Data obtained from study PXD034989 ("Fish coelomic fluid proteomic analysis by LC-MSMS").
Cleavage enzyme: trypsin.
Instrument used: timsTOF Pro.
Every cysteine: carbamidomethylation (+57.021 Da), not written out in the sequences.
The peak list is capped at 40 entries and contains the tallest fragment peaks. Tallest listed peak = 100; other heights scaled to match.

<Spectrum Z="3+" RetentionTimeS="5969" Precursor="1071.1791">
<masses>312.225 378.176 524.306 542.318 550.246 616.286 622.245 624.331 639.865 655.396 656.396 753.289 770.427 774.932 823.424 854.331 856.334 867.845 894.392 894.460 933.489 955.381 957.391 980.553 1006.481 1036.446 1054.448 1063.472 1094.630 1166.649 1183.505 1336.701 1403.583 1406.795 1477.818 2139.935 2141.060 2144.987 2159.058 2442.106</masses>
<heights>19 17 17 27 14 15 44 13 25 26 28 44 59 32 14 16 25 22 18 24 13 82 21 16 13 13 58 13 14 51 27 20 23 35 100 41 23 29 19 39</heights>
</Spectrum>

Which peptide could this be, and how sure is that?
{"VIVTEIDPINALQAAMEGYEVTTMDEACK": "high"}

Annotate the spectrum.
b3+ at 312.23 | y3+ at 378.18 | b5-H2O+ at 524.31 | b5+ at 542.32 | y5+ at 622.25 | b6+ at 655.40 | y6+ at 753.29 | b7+ at 770.43 | y7+ at 854.33 | y15++ at 867.85 | y8+ at 955.38 | b9+ at 980.55 | y9-H2O+ at 1036.45 | y9+ at 1054.45 | b10+ at 1094.63 | y10+ at 1183.51 | y12+ at 1403.58 | b13+ at 1406.80 | b14+ at 1477.82 | b20-NH3+ at 2141.06 | y22+ at 2442.11

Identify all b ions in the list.
b3, b5, b6, b7, b9, b10, b13 and b14.

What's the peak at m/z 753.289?
The ion observed at m/z 753.289 is y6+. It represents the last 6 residues (MDEACK), charge 1+.